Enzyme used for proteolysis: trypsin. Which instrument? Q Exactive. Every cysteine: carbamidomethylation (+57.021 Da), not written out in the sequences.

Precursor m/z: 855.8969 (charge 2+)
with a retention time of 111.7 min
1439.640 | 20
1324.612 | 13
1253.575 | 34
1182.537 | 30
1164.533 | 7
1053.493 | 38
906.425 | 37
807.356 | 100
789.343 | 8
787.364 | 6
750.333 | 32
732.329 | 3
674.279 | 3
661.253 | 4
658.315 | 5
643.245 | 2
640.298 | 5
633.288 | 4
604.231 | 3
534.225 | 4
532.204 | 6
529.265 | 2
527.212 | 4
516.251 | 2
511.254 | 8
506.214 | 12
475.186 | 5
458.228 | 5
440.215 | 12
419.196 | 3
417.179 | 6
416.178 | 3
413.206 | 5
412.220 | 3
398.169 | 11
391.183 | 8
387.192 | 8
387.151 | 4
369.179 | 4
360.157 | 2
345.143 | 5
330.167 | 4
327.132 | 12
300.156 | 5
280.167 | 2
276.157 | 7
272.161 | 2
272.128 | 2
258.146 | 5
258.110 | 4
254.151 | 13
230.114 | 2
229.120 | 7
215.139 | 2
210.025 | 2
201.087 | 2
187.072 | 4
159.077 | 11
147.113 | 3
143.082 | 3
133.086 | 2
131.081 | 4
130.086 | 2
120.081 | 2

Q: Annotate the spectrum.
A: {"147.11": "y1", "276.16": "y2", "391.18": "y3", "506.21": "y4", "750.33": "y6", "807.36": "y7", "906.43": "y8", "1053.49": "y9", "1182.54": "y10", "1253.58": "y11", "1324.61": "y12", "1439.64": "y13", "159.08": "b2", "272.16": "b3", "387.19": "b4", "458.23": "b5", "529.27": "b6", "130.09": "y1-NH3", "258.15": "y2-H2O", "732.33": "y6-H2O", "789.34": "y7-H2O", "1164.53": "y10-H2O", "254.15": "b3-H2O", "369.18": "b4-H2O", "440.22": "b5-H2O", "511.25": "b6-H2O", "640.30": "b7-H2O", "787.36": "b8-H2O", "131.08": "a2", "143.08": "internal AA", "187.07": "internal DA", "201.09": "internal AE", "215.14": "internal TI", "229.12": "internal ID", "258.11": "internal DAA", "300.16": "internal IDA", "330.17": "internal TID", "360.16": "internal PFD", "387.15": "internal DAAE", "417.18": "internal GPFD", "419.20": "internal AAEF", "475.19": "internal PFDD", "604.23": "internal PFDDE", "120.08": "imm(F)"}

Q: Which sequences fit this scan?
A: {"GTIDAAEFVGPFDDEK": 0.99}